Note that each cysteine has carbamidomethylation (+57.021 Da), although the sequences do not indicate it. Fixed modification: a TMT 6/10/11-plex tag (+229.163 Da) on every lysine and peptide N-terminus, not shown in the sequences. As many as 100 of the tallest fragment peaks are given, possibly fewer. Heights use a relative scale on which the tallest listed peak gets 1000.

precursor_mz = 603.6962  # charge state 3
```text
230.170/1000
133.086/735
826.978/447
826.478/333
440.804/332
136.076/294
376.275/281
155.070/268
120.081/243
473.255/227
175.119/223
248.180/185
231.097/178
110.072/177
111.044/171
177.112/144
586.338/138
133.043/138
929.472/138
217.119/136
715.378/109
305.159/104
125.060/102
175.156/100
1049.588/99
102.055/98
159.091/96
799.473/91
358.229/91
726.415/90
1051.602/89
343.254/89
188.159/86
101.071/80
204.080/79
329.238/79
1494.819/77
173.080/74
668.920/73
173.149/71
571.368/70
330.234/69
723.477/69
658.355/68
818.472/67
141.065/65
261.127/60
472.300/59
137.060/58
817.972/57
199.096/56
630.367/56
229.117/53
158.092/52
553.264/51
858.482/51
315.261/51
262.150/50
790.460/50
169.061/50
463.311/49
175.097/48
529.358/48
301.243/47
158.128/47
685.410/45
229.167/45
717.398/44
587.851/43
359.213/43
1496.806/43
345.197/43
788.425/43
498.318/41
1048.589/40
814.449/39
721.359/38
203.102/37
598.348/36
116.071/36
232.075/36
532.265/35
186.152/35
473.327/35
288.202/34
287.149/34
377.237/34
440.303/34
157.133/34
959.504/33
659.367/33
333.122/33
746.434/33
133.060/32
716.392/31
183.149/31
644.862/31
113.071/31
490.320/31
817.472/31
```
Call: QDLVEDFKK
Confidence: firm, 99%
Competing matches: none found
Precursor mass error: +0.8 ppm
Backbone bonds with an ion: 7 of 8
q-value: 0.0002
Precursor neutral mass: 1808.067 Da
Assignments: 376.28 -> y1 | 440.80 -> y3++ | 498.32 -> y4++ | 668.92 -> y7++ | 358.23 -> b1 | 473.26 -> b2 | 586.34 -> b3 | 685.41 -> b4 | 814.45 -> b5 | 929.47 -> b6 | 717.40 -> b8++ | 330.23 -> a1 | 101.07 -> imm Q | 102.06 -> imm E | 120.08 -> imm F | 230.17 -> tag ion

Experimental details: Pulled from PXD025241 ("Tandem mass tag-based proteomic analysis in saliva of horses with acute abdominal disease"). organism=Equus caballus. The study asks how the salivary proteome of horses changes with acute abdominal disease, to find possible biomarkers. Saliva from diseased horses and healthy horses was labelled with TMT 6-plex and run in multiplexed sets, each containing a pooled internal standard. Enzymatic digestion was performed using trypsin. Run on Q Exactive Plus.